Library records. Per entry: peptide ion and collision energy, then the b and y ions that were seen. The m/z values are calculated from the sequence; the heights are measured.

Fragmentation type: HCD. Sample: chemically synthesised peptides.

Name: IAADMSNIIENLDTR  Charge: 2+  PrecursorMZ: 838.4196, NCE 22
860.447: 100 = y7 | 747.363: 57 = y6 | 816.392: 43 = b8 |
1174.606: 36 = y10 | 1087.574: 29 = y9 | 391.194: 21 = y3 |
502.233: 21 = b5 | 973.531: 21 = y8 | 175.119: 14 = y1 |
185.128: 14 = b2 | 371.193: 14 = b4 | 504.278: 14 = y4 |
618.321: 14 = y5 | 929.476: 14 = b9 | 1420.674: 14 = y12 |
1491.711: 14 = y13 | 276.167: 7 = y2 | 703.308: 7 = b7 |
1305.647: 7 = y11

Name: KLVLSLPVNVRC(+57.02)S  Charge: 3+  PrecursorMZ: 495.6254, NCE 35
635.293: 100 = y5 | 654.455: 64 = b6 | 416.211: 39 = y7++ |
831.414: 29 = y7 | 734.361: 28 = y6 | 541.371: 25 = b5 |
521.250: 16 = y4 | 422.182: 14 = y3 | 454.339: 7 = b4 |
341.255: 5 = b3 | 266.081: 3 = y2 | 106.050: 2 = y1 |
242.186: 2 = b2 | 376.257: 2 = b7++ | 850.576: 2 = b8

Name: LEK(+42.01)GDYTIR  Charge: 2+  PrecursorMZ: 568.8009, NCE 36
724.362: 100 = y6 | 894.468: 63 = y7 | 552.314: 48 = y4 |
175.119: 24 = y1 | 1023.511: 20 = y8 | 667.341: 14 = y5 |
243.134: 13 = b2 | 334.174: 9 = y5++ | 389.251: 9 = y3 |
447.738: 8 = y7++ | 413.239: 7 = b3 | 288.203: 3 = y2

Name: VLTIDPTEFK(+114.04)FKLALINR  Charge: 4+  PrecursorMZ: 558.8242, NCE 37
845.986: 100 = y13++ | 586.367: 79 = y5 | 699.451: 70 = y6 |
682.414: 62 = y10++ | 974.615: 60 = y8 | 213.160: 49 = b2 |
515.330: 44 = y4 | 797.459: 44 = y12++ | 827.546: 40 = y7 |
746.935: 39 = y11++ | 903.499: 37 = y14++ | 402.246: 36 = y3 |
608.880: 34 = y9++ | 564.326: 24 = y13+++ | 289.162: 21 = y2 |
175.119: 18 = y1 | 1216.752: 14 = y9 | 314.207: 12 = b3 |
1363.821: 11 = y10 | 542.318: 8 = b5 | 1492.863: 5 = y11 |
414.277: 4 = y7++ | 487.811: 3 = y8++ | 498.293: 3 = y11+++ |
960.041: 3 = y15++ | 602.668: 2 = y14+++ | 1593.911: 2 = y12 |
823.961: 1 = b13++ | 1010.565: 1 = y16++

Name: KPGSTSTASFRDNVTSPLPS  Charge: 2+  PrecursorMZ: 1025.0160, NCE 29
923.968: 100 = b18++ | 203.103: 49 = y2 | 818.900: 26 = b16++ |
960.969: 14 = y19++ | 226.155: 11 = b2 | 413.239: 11 = y4 |
867.426: 11 = b17++ | 972.495: 11 = b19++ | 775.384: 9 = b15++ |
500.271: 6 = y5 | 1235.601: 6 = b12 | 1823.877: 6 = y18 |
724.860: 3 = b14++ | 730.373: 3 = b8 | 1319.659: 3 = y12 |
1390.696: 3 = y13 | 1578.776: 3 = y15 | 1636.792: 3 = b16

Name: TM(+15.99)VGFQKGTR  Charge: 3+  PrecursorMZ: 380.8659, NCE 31
333.188: 100 = y3 | 461.283: 67 = y4 | 397.219: 63 = y7++ |
793.432: 41 = y7 | 446.754: 40 = y8++ | 589.342: 35 = y5 |
249.090: 20 = b2 | 175.119: 17 = y1 | 368.709: 16 = y6++ |
736.410: 12 = y6 | 276.167: 9 = y2 | 520.271: 7 = y9++ |
295.174: 4 = y5++ | 405.180: 4 = b4 | 231.145: 3 = y4++ |
892.500: 3 = y8 | 552.249: 2 = b5 | 348.159: 1 = b3

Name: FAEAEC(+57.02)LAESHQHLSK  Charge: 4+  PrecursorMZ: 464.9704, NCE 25
518.762: 100 = y9++ | 575.304: 41 = y10++ | 483.244: 20 = y8++ |
655.320: 19 = y11++ | 418.722: 16 = y7++ | 708.266: 16 = b6 |
219.113: 10 = b2 | 548.235: 10 = b5 | 348.155: 8 = b3 |
755.359: 8 = y13++ | 234.145: 7 = y2 | 419.193: 7 = b4 |
437.215: 6 = y11+++ | 346.177: 5 = y9+++ | 375.206: 4 = y6++ |
719.841: 4 = y12++ | 147.113: 3 = y1 | 347.229: 3 = y3 |
383.872: 3 = y10+++ | 612.346: 3 = y5 | 836.437: 3 = y7 |
484.288: 2 = y4 | 503.909: 2 = y13+++ | 749.405: 2 = y6 |
821.350: 2 = b7 | 480.230: 1 = y12+++ | 965.480: 1 = y8 |
1036.517: 1 = y9

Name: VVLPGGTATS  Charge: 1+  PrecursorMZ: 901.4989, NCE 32
590.278: 100 = y7 | 703.362: 19 = y8 | 199.144: 14 = b2 |
312.228: 3 = b3 | 207.098: 2 = y2 | 624.372: 2 = b7 |
695.409: 2 = b8 | 493.225: 1 = y6 | 523.324: 1 = b6